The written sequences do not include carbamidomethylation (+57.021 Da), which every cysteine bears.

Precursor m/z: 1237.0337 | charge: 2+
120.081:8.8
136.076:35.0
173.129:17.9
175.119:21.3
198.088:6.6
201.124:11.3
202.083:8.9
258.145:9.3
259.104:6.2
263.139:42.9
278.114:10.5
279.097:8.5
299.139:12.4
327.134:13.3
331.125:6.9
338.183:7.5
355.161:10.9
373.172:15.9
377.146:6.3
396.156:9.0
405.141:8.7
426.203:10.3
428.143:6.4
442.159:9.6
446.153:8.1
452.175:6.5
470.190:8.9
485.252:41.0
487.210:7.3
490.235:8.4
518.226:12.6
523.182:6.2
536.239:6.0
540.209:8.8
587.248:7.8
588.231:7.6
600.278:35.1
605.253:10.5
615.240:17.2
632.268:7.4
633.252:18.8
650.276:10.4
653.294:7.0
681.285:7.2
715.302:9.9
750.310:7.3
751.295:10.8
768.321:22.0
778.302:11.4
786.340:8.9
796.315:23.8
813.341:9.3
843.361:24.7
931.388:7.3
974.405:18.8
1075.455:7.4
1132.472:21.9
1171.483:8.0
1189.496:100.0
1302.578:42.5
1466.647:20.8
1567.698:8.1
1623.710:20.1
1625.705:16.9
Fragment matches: 120.081 immonium F, 136.076 immonium Y, 173.129 a2, 175.119 y1, 201.124 b2, 258.145 b3, 331.125 internal-GSAD, 338.183 y2, 377.146 internal-DGFG, 485.252 y3, 600.278 y4, 715.302 y5, 786.340 y6, 843.361 y7, 974.405 y8, 1075.455 y9, 1132.472 y10, 1171.483 b12, 1189.496 y11, 1302.578 y12, 1623.710 y15
Top hit: SLGSADDGFGTYIGGTMGADDFYR (0.99)
PTMs: none
Molecular formula: C107H153N27O39S
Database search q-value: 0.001
From protein: SFRICE_022059 (SFRICE_022059, A0A2H1VST5)
Position in protein: 216-239
Species: Spodoptera frugiperda
Precursor neutral mass: 2472.053 Da
Termini: one end was not made by the enzyme

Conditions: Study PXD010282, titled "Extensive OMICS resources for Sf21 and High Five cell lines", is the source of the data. Organisms in this study: Spodoptera frugiperda and Trichoplusia ni. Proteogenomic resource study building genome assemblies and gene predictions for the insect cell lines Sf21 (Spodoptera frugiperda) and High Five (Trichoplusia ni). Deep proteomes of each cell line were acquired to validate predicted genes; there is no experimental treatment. Digestion enzyme: trypsin. Peaks come from MaxQuant's processed lists, in which most multiply charged fragments are given as 1+.